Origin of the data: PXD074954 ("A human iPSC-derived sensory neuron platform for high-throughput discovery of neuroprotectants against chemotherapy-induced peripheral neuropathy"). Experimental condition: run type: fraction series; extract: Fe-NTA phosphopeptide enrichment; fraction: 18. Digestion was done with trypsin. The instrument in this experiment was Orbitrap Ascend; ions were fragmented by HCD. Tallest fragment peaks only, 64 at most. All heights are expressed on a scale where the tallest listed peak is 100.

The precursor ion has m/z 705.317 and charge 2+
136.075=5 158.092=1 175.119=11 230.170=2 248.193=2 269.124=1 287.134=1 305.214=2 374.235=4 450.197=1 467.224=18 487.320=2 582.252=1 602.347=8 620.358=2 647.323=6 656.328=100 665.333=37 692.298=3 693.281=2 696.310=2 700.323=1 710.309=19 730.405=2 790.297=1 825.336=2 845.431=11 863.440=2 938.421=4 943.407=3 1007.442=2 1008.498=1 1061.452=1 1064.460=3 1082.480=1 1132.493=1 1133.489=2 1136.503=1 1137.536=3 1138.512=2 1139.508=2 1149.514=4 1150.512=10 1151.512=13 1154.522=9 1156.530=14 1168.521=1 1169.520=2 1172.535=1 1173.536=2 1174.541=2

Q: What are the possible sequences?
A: [+304.2071]-S[+79.9663]IDQDYER (99%)

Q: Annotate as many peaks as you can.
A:
y1	175.119
y3	467.224
y4	582.252
y5	710.309
y6	825.336
y7	938.421
b3	700.323
b5	943.407
y1-NH3	158.092
y2-NH3	287.134
y3-NH3	450.197
y5-H2O	692.298
y5-NH3	693.281
b2-H3PO4	487.320
b3-H3PO4	602.347
b4-H3PO4	730.405
b5-H3PO4	845.431
b6-H3PO4	1008.498
b7-H3PO4	1137.536
precursor-H3PO4^2	656.328
precursor-H2O^2	696.310
imm Y	136.075
whole tag	305.214

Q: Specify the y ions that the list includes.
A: y1, y3, y4, y5, y6 and y7.

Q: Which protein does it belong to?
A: Tight junction protein 2 (TJP2, Q9UDY2), residues 244 to 251.

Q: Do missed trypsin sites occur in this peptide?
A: Zero.

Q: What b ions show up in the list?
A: b3 and b5.